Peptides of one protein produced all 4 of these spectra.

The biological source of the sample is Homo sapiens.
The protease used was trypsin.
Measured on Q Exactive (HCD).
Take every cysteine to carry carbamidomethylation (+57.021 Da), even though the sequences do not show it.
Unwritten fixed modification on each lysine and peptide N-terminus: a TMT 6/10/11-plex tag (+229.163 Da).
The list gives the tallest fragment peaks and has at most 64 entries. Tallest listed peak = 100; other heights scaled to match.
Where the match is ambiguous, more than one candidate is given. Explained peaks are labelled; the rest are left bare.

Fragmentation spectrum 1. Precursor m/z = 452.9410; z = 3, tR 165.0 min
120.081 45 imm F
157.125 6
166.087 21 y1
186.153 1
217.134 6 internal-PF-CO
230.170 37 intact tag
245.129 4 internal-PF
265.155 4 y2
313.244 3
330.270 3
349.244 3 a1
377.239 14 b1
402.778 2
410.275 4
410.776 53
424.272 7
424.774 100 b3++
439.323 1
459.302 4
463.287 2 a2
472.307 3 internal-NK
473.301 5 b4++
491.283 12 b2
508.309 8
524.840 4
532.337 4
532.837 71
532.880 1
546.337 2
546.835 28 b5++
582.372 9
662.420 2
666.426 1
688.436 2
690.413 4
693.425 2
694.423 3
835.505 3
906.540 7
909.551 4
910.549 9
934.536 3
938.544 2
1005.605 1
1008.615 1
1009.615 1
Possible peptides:
  FNKPFVF, 99%

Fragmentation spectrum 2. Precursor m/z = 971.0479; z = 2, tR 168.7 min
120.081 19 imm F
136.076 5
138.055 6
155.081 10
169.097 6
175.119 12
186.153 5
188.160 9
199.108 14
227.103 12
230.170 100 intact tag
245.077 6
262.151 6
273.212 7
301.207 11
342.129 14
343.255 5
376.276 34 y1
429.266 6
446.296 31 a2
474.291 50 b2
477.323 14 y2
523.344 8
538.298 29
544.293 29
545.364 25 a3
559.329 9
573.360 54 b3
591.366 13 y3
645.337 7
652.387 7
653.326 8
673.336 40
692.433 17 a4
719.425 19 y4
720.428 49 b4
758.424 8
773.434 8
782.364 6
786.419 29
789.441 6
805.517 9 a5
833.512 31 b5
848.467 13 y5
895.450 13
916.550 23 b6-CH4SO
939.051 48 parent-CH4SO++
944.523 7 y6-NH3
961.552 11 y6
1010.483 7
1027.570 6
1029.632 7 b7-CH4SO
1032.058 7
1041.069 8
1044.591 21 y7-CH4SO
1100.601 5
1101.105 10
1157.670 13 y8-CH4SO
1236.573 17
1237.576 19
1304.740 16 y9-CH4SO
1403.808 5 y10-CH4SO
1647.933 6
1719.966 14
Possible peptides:
  PFVFLM(ox)IEQNTK, 99%

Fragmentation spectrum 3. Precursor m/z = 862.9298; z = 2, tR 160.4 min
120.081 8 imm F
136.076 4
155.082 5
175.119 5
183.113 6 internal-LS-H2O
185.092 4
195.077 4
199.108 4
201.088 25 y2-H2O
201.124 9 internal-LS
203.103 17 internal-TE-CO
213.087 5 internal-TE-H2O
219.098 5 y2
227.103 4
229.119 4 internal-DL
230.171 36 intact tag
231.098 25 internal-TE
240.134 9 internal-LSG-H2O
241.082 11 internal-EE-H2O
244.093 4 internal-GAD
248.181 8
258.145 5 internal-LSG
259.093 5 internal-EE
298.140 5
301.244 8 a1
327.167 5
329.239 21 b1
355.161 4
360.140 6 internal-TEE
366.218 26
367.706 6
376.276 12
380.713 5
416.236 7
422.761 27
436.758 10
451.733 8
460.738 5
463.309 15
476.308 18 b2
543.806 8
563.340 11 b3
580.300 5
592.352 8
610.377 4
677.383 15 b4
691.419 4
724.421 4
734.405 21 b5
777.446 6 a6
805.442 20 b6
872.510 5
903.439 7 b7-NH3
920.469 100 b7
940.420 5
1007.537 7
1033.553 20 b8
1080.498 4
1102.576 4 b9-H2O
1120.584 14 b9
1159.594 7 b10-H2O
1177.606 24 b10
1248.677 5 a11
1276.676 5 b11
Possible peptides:
  VFSNGADLSGVTEEA, 99%

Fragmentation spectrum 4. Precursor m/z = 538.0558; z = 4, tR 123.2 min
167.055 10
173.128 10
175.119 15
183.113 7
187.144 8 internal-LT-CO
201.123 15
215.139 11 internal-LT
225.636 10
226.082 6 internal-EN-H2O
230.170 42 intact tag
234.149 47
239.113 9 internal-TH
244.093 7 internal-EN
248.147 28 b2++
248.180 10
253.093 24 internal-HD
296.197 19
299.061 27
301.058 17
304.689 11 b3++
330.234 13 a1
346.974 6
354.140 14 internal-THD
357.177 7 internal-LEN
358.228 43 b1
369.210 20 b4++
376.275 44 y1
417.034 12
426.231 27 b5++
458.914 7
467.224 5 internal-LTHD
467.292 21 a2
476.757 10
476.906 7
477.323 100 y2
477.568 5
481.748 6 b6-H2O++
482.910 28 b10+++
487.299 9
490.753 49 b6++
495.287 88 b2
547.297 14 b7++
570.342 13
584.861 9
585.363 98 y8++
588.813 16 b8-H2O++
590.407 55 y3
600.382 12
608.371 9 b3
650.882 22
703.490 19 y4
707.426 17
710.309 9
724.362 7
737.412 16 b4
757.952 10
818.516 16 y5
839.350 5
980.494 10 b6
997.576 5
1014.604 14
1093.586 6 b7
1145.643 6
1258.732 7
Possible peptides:
  QHLENELTHDIITK, 99%

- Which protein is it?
  Alpha-1-antitrypsin (SERPINA1, P01009).

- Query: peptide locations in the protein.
  QHLENELTHDIITK (285-298), VFSNGADLSGVTEEA (335-349), FNKPFVF (390-396), PFVFLMIEQNTK (393-404).

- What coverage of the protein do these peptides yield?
  44 of the 418 residues, or 11%.